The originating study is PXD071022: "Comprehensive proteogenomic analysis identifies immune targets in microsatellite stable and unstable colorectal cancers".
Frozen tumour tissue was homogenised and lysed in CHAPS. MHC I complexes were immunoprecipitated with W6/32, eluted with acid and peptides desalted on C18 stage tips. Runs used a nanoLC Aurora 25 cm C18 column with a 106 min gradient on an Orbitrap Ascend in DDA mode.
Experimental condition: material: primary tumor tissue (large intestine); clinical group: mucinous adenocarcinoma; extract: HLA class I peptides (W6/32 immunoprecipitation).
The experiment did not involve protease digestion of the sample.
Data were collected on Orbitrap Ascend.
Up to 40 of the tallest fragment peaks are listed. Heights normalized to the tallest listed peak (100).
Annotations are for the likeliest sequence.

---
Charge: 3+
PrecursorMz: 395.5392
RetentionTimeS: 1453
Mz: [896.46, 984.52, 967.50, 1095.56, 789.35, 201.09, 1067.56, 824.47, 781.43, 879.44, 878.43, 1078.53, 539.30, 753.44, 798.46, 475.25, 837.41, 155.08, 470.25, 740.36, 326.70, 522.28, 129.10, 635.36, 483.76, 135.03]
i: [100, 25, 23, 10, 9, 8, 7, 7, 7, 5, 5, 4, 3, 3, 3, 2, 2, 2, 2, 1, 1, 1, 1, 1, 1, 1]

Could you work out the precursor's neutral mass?
Multiplying (m/z − 1.00728) by 3 gives a neutral mass of 1183.596 Da.

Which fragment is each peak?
{"y2-NH3": 201.09, "b5^2+": 326.70, "b8-H2O^2+": 475.25, "b4-NH3": 522.28, "b4": 539.30, "b5-NH3": 635.36, "internal-PRELED": 740.36, "a6": 753.44, "b6": 781.43, "b7-NH3": 879.44, "b7": 896.46, "b8": 967.50, "a9": 1067.56, "b9-NH3": 1078.53, "b9": 1095.56}

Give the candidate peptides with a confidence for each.
RPRELEDAQA
Chance of being right: 99%

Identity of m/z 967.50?
Peak at m/z 967.50, assigned b8: the first 8 residues (RPRELEDA), charge 1+.

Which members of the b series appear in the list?
b4, b5, b6, b7, b8 and b9.